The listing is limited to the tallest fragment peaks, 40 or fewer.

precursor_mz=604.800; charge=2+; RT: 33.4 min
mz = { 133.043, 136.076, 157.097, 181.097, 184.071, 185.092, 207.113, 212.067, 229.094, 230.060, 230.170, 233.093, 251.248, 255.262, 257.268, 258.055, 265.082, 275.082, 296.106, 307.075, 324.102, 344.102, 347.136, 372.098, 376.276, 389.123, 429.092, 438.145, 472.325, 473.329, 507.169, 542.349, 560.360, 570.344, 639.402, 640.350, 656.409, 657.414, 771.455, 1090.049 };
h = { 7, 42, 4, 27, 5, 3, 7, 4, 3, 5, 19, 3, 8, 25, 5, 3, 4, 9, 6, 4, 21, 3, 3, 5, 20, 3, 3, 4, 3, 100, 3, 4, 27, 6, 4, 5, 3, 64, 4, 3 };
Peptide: YC[Carbamidomethyl]NNPSPK[TMT6plex]
Confidence: 0.99
Observed mass: 1207.585 Da; Order not fixed by the main ion series: Y1-C2
Ions assigned: 133.04 -> immonium C(cam), 136.08 -> immonium Y, 157.10 -> internal-PS-CO, 185.09 -> internal-PS, 229.09 -> internal-NN, 230.17 -> intact tag, 275.08 -> internal-C[Carbamidomethyl]N, 296.11 -> a2, 324.10 -> b2, 376.28 -> y1, 389.12 -> internal-C[Carbamidomethyl]NN, 438.15 -> b3, 473.33 -> y2, 542.35 -> y3-H2O, 560.36 -> y3, 639.40 -> y4-H2O, 657.41 -> y4, 771.46 -> y5

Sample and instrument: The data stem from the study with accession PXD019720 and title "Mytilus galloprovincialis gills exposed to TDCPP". This one is from Mytilus galloprovincialis. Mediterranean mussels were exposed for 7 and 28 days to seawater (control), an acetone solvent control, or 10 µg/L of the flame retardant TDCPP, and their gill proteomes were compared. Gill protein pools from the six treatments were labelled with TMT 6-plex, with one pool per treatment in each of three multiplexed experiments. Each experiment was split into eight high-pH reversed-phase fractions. Recorded for this sample: run type: fraction series; material: gills; mixed conditions: control, solvent control (acetone) and TDCPP 10 µg/L at 7 and 28 days; extract: high pH reversed-phase peptide fraction; fraction: fraction 2. The peptides come from proteins digested with trypsin. Instrument | LTQ Orbitrap Elite.